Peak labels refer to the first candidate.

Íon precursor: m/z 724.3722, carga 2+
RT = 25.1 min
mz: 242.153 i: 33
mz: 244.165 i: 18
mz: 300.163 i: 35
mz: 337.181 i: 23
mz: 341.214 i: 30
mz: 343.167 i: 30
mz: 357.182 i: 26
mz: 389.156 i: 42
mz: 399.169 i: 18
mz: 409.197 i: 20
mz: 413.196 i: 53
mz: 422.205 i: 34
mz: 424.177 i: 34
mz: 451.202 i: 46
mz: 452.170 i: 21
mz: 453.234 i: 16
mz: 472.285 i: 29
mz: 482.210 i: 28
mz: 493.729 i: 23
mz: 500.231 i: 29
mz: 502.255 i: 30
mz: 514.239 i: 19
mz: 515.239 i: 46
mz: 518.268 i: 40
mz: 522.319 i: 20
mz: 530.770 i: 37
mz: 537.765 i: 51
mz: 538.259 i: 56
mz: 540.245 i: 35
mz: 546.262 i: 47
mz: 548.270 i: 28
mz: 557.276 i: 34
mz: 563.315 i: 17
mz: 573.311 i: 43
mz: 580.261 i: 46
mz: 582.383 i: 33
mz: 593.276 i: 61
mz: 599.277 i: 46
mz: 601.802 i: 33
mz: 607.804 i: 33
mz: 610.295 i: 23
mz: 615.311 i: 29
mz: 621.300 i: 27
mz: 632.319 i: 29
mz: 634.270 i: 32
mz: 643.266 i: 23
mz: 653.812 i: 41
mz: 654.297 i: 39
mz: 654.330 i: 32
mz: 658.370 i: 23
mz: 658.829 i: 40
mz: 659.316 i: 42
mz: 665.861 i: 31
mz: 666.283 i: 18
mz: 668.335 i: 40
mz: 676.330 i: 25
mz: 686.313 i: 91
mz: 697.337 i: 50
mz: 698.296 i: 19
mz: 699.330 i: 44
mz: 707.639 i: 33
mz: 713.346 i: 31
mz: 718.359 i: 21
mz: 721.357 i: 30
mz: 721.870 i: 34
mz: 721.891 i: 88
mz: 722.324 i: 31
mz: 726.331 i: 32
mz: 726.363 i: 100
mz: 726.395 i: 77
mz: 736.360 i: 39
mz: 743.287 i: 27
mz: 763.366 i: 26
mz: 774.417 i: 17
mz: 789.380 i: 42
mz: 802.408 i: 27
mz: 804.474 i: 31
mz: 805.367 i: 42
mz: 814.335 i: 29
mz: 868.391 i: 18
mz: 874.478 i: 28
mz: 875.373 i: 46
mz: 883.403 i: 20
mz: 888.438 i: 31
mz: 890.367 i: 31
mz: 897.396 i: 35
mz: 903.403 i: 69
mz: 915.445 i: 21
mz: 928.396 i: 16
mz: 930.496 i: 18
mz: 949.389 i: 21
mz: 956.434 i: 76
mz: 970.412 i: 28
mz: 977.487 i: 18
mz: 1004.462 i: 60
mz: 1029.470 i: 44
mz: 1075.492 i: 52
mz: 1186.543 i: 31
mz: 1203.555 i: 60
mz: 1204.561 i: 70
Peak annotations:
ion	m/z
y9	930.496
b6	615.311
b8	789.380
b9	903.403
b10	1004.462
b11	1075.492
b11^2+	538.259
b12	1203.555
b13^2+	658.829
b7-NH3^2+	343.167
b10-H2O^2+	493.729
b12-NH3	1186.543
b12-H2O^2+	593.276
b12 M+1	1204.561
Leading candidate: SSNTKPSSNTAQIL (99%)
Modified residues: none
Formula: C59H102N18O24
Monoisotopic mass: 1446.7314 Da
Precursor mass error: -1.1 ppm
Matched intensity: 18%
Backbone bonds with an ion: 8 of 13

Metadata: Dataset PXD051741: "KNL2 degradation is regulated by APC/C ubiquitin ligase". Species: Arabidopsis thaliana. Recorded for this sample: extract: IgG bead affinity purification, in-gel tryptic digest. Proteolysis: trypsin. Mass spectrometer used: maXis.